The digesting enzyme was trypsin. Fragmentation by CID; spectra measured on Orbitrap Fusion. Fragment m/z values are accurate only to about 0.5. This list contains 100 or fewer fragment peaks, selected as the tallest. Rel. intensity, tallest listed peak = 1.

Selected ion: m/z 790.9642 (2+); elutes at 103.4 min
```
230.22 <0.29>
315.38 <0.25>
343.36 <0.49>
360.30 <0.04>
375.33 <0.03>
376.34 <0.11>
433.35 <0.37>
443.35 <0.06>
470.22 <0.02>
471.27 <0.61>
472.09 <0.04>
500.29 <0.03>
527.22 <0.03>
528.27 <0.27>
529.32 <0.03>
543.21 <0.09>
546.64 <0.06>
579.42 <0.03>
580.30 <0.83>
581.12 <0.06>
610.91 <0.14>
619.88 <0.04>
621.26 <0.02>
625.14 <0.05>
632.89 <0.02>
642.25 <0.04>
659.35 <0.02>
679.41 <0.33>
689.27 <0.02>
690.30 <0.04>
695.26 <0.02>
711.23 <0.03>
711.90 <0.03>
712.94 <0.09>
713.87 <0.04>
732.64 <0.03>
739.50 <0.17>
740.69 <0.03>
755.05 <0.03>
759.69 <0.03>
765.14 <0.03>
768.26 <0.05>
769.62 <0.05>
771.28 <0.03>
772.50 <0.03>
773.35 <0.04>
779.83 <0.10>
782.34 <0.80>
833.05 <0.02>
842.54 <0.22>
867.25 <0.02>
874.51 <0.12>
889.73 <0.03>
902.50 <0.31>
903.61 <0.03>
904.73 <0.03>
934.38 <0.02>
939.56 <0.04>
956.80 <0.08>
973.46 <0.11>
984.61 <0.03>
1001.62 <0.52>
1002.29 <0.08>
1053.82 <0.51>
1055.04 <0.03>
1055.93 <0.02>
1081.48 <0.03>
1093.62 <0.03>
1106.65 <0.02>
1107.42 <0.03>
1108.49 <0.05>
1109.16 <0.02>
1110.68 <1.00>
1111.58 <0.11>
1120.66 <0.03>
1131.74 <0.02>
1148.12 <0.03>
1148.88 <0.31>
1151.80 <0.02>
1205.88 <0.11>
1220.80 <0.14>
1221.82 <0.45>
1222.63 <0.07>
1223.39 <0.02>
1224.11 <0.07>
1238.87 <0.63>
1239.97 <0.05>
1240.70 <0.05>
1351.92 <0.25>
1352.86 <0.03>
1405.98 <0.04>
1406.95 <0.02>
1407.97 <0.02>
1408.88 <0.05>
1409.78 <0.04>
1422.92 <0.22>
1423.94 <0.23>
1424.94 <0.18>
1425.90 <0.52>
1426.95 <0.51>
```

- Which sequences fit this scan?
  * (+229.16)-IQGPNYVFGK(+229.16) | very strong

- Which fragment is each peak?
  a1 (315.38) | b1 (343.36) | y1 (376.34) | y2 (433.35) | a2 (443.35) | b2 (471.27) | b2 isotope (472.09) | a3 (500.29) | b3 (528.27) | b3 isotope (529.32) | y3 (580.30) | y3 isotope (581.12) | y4 (679.41) | b5 (739.50) | b5 isotope (740.69) | precursor-H2O++ (782.34) | y5 (842.54) | a6 (874.51) | b6 (902.50) | b6 isotope (903.61) | y6-NH3 (939.56) | b7-NH3 (984.61) | b7 (1001.62) | y7 (1053.82) | y8-NH3 (1093.62) | y8 (1110.68) | y8 isotope (1111.58) | b8-NH3 (1131.74) | b8 (1148.88) | b9 (1205.88) | y9-H2O (1220.80) | y9 (1238.87) | y9 isotope (1239.97)

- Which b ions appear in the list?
  b1, b2, b3, b5, b6, b7, b8 and b9.

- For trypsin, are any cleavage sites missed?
  The peptide contains none.